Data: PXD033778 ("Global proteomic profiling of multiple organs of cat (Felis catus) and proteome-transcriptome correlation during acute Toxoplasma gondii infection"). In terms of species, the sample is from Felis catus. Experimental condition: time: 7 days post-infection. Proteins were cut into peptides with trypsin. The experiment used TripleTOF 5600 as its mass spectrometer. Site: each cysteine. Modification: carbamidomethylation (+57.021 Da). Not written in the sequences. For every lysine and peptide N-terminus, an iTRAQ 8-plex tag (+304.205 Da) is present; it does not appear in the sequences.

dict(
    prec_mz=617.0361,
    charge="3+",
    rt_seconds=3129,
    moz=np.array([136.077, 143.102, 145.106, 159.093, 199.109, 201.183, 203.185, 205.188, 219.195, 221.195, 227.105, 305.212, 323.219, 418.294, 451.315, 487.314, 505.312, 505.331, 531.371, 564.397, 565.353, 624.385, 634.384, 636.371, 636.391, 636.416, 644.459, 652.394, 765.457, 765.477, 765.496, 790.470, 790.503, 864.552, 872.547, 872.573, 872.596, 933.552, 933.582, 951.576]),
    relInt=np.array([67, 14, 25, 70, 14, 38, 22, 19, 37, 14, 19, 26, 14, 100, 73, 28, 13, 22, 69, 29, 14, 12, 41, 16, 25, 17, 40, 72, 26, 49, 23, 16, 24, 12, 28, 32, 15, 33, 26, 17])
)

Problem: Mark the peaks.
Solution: y1 451.315, y2 565.353, y3 636.391, b1 418.294, b2 505.331, b3 652.394, b4 765.477, b5 864.552, b6 951.576, b2-H2O 487.314, b3-H2O 634.384, imm Y 136.077, intact tag 305.212

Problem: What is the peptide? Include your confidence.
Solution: LSFLVSYVANK, confident, 99%

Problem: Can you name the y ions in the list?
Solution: y1, y2 and y3.

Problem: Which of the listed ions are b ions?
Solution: b1, b2, b3, b4, b5 and b6.

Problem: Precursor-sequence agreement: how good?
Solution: The expected m/z is 617.0396, making the error -5.7 ppm.

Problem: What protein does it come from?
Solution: glutamine--tRNA ligase (QARS1, A0ABI8ASW9), residues 69 to 79.